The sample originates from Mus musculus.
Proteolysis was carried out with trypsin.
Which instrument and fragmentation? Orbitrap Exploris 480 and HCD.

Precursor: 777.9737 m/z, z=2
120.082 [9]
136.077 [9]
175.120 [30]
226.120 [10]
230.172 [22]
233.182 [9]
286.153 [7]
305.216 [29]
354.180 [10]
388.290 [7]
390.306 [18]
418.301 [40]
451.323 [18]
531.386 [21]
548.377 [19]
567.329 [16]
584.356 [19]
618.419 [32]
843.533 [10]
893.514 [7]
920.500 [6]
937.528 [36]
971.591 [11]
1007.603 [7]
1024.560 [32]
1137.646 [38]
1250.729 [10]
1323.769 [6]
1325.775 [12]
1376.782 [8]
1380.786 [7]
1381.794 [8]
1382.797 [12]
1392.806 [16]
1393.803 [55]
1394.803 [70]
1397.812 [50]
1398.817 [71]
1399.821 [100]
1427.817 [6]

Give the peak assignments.
175.120: y1, 584.356: y5, 937.528: y8, 1024.560: y9, 1137.646: y10, 418.301: b1, 531.386: b2, 618.419: b3, 843.533: b5, 971.591: b6, 286.153: y2-17, 567.329: y5-17, 920.500: y8-17, 390.306: a1, 354.180: int(PQQ), 305.216: whole tag

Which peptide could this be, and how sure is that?
[TMTpro]-LLSPQQPALQR
Probability: 99%
Other candidates: none in contention

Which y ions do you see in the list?
y1, y5, y8, y9 and y10.

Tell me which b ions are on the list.
b1, b2, b3, b5 and b6.

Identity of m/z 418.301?
m/z 418.301 represents b1, namely the first residue (L), charge 1+.

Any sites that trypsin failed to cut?
None were missed.